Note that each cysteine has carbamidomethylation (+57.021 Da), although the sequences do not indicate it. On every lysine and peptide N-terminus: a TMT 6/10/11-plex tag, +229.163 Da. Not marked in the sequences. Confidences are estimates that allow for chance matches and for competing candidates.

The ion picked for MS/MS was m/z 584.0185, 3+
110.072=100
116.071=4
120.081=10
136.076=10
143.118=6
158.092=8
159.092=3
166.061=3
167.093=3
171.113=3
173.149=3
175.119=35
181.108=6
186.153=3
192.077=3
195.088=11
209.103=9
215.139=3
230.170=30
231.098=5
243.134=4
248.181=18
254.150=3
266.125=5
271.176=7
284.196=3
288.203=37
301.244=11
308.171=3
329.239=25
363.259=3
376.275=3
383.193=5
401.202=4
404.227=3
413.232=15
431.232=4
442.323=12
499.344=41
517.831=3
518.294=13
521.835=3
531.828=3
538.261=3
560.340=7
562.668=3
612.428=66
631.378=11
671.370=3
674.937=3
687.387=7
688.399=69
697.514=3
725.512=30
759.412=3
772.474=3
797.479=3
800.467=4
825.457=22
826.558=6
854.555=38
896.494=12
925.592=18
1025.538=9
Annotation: [(175.119, "y1 +R"), (288.203, "y2 +I"), (518.294, "y4 +TE"), (631.378, "y5 +I"), (688.399, "y6 +G"), (825.457, "y7 +H"), (413.232, "y7++"), (896.494, "y8 +A"), (1025.538, "y9 +E"), (329.239, "b1 +V"), (442.323, "b2 +I"), (499.344, "b3 +G"), (612.428, "b4 +L"), (725.512, "b5 +L"), (854.555, "b6 +E"), (925.592, "b7 +A"), (531.828, "b8++ +H"), (560.340, "b9++ +G"), (158.092, "y1-NH3"), (271.176, "y2-NH3"), (671.370, "y6-NH3"), (404.227, "y7-H2O++"), (301.244, "a1"), (697.514, "a5"), (826.558, "a6"), (143.118, "internal-IG-CO"), (167.093, "internal-HG-CO"), (171.113, "internal-IG"), (181.108, "internal-AH-CO"), (195.088, "internal-HG"), (209.103, "internal-AH"), (215.139, "internal-IT"), (231.098, "internal-TE"), (243.134, "internal-LE"), (266.125, "internal-AHG"), (284.196, "internal-IGL"), (308.171, "internal-HGI"), (401.202, "internal-GITE"), (110.072, "imm(H)"), (230.170, "cleaved tag")]
What it could be:
1. VIGLLEAHGITEIR: 99%
Modified residues: only the fixed ones
Formula: C76[13C]4H137N20[15N]O22
Calculated monoisotopic mass: 1749.0352 Da
Matched intensity: 87%
Bonds covered: 12 of 13
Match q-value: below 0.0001
From protein: Septum site-determining protein MinD (Synpcc7942_0896, Q31PU3)
Location: 155-168
Protein's organism: Synechococcus elongatus
Order not shown by the fragments: T11-E12

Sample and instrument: The sample under study is from Synechococcus elongatus PCC 7942 = FACHB-805. Proteolytic enzyme: trypsin.